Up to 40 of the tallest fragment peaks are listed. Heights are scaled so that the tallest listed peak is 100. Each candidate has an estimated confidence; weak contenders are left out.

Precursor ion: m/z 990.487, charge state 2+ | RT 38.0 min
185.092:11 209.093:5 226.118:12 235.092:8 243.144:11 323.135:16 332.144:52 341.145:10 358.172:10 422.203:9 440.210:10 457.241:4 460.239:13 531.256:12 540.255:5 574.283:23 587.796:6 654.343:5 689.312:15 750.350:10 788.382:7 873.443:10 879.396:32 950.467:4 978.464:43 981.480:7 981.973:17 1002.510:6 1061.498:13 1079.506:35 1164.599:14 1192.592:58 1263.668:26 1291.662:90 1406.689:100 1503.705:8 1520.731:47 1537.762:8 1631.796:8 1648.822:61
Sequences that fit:
1) RTGNSSFEVTLVDNKPSE | 0.99
Modified residues: none
Monoisotopic mass: 1978.9596 Da
Neutral mass: 1978.959 Da
Labelled peaks:
185.092 11 internal-PS
209.093 5 ?
226.118 12 ?
235.092 8 y2
243.144 11 internal-NK
323.135 16 ?
332.144 52 y3
341.145 10 ?
358.172 10 internal-DNK
422.203 9 ?
440.210 10 ?
457.241 4 internal-VDNK
460.239 13 y4
531.256 12 b10-H2O++
540.255 5 b10++
574.283 23 y5
587.796 6 b11-H2O++
654.343 5 ?
689.312 15 y6
750.350 10 b7
788.382 7 y7
873.443 10 b16++
879.396 32 b8
950.467 4 a9
978.464 43 b9
981.480 7 p-H2O++
981.973 17 p-NH3++
1002.510 6 y9
1061.498 13 b10-H2O
1079.506 35 b10
1164.599 14 a11
1192.592 58 b11
1263.668 26 a12
1291.662 90 b12
1406.689 100 b13
1503.705 8 b14-NH3
1520.731 47 b14
1537.762 8 ?
1631.796 8 b15-NH3
1648.822 61 b15

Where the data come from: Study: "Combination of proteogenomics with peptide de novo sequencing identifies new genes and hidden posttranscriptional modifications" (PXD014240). Organism(s): Sordaria macrospora. Recorded for this sample: strain: R19027 (wild type); genotype: wild type; genome: PRJNA391581; material: mycelium; time: 7 days; medium: BMM liquid medium; method: trypsin digestion, pH 8. Proteins were cut into peptides with trypsin.